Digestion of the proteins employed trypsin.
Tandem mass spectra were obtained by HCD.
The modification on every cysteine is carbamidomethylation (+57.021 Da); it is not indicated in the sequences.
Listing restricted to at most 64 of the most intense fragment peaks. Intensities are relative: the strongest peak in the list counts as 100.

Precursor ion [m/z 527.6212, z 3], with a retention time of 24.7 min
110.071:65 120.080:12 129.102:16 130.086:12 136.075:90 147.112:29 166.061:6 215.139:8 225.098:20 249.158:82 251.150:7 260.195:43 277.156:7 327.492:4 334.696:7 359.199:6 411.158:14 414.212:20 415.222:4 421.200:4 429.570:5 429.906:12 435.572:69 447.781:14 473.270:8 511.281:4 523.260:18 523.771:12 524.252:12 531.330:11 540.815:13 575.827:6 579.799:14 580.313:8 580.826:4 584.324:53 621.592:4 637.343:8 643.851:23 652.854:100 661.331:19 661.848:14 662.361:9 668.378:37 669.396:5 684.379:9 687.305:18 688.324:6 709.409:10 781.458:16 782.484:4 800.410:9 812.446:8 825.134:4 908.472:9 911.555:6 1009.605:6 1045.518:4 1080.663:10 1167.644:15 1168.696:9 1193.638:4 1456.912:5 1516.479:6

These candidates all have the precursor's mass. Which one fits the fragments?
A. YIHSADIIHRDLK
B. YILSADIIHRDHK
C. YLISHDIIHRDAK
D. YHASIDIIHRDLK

Chosen: A (YIHSADIIHRDLK). Matches (b and y ions) = 17 for A, 4 for B, 4 for C and 11 for D.

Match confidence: confident, 99%
Peak assignments: [(652.85, "y11++"), (136.08, "imm(Y)"), (249.16, "a2"), (435.57, "y11+++"), (110.07, "imm(H)"), (584.32, "y10++"), (260.20, "y2"), (668.38, "y5"), (147.11, "y1"), (643.85, "y11-H2O++"), (225.10, "HS internal"), (414.21, "b3"), (661.33, "b11++"), (687.31, "b6"), (781.46, "y6"), (129.10, "y1-H2O"), (1167.64, "y10"), (411.16, "HSAD internal"), (447.78, "y7++"), (540.82, "y9++"), (130.09, "y1-NH3"), (531.33, "y4"), (709.41, "y12++"), (800.41, "b7"), (473.27, "y12+++"), (277.16, "b2"), (334.70, "y5++"), (251.15, "IH internal")]